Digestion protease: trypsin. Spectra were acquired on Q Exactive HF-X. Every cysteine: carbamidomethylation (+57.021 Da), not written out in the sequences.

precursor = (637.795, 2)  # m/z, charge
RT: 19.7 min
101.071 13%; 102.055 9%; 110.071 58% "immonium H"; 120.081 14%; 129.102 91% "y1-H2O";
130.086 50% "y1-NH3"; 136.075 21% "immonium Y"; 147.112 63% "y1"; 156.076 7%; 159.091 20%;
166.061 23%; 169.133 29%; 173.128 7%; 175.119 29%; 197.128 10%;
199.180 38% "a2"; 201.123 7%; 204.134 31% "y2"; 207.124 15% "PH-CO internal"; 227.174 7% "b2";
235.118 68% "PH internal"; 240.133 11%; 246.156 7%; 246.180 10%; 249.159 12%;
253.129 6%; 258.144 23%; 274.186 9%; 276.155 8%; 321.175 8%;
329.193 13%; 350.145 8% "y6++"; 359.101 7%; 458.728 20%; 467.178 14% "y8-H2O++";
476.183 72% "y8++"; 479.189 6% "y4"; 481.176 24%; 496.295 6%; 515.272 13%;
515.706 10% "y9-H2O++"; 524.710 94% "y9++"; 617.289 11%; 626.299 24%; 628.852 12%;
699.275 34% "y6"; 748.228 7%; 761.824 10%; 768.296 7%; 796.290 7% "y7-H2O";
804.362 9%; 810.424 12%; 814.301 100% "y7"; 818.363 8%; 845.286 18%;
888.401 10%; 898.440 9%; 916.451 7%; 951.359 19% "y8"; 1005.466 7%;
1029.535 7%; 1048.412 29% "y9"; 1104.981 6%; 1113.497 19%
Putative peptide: LIPHN(+0.98)GYCDGK
ID confidence: confident
Chemical formula: C55H83N15O18S
Share of listed intensity explained: 61%
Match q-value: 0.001